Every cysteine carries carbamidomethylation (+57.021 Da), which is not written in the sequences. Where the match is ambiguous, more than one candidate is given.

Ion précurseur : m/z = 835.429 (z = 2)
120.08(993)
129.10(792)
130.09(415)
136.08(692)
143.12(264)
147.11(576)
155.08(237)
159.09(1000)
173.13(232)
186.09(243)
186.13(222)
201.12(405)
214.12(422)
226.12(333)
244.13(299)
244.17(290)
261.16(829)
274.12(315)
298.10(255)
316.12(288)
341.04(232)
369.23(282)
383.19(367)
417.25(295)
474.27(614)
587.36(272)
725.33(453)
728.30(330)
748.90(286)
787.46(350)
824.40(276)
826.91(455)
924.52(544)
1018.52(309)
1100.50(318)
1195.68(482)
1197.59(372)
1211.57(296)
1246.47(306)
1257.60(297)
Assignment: (+42.01)-MDWGTLHTVIGGVNK (99%)
Mods: acetylation on the N-terminus
Monoisotopic mass: 1668.8294 Da
Backbone bonds with an ion: 9 of 14
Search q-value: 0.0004
Measured neutral mass: 1668.843 Da
Residues whose order the peaks leave open: D2-W3, G4-L6, T8-V9, G12-V13
Annotated peaks: 159.09 -> Imm-W | 261.16 -> y2 | 129.10 -> y1-H2O | 474.27 -> y5 | 147.11 -> y1 | 924.52 -> y9 | 1195.68 -> y12 | 826.91 -> prec-NH3++ | 214.12 -> internal VN | 130.09 -> y1-NH3 | 201.12 -> internal TV | 787.46 -> y8 | 728.30 -> b6-H2O | 244.13 -> y2-NH3 | 417.25 -> y4 | 748.90 -> y14++ | 587.36 -> y6 | 173.13 -> internal TV-CO | 186.13 -> internal VN-CO

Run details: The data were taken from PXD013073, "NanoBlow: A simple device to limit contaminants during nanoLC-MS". The sample was taken from Mus musculus. The study tests a simple gas-curtain device (NanoBlow) that keeps contaminant ions out of the mass spectrometer inlet during nanoLC-MS. A mouse brain tryptic digest was injected repeatedly at two peptide loads to follow contaminant build-up and peptide identifications over many injections. Proteolysis was carried out with trypsin. Mass spectrometer Q Exactive, fragmentation HCD.